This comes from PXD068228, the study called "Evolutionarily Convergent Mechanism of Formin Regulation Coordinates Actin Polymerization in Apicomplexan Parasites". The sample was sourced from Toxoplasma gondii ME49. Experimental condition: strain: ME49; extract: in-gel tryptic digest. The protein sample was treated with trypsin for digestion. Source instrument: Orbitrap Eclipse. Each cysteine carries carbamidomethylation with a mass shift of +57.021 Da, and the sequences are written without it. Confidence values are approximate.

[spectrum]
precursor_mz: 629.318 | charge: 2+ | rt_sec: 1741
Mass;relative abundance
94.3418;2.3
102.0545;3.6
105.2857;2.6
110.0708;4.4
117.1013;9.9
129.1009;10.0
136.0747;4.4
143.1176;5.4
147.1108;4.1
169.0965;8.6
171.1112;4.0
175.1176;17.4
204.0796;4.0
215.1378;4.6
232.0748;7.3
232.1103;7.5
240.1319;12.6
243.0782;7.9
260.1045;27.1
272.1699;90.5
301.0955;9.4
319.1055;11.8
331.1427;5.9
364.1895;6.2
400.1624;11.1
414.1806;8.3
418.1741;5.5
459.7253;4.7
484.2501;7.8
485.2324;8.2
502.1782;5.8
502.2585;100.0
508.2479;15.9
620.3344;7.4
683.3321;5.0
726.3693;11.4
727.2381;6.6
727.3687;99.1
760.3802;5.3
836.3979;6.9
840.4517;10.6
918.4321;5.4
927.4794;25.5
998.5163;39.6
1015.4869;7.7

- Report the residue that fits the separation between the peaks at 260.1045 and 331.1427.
  The step is 71.0382; alanine (A) has residue mass 71.0371 and matches it.

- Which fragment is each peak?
  y1-H2O 129.10; y1 147.11; int(CA-CO) 204.08; int(CA) 232.07; a2 232.11; b2 260.10; int(CAS-H2O) 301.10; int(CAS) 319.11; b3 331.14; y7^2+ 364.19; b4-H2O 400.16; b4 418.17; y5-H2O 484.25; y5-NH3 485.23; y5 502.26; y7 727.37; b8-NH3 836.40; y8 840.45; y9 927.48; y10 998.52

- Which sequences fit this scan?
  #1 VCASLPQPGNSK, 0.99

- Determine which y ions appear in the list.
  y1, y5, y7, y8, y9 and y10.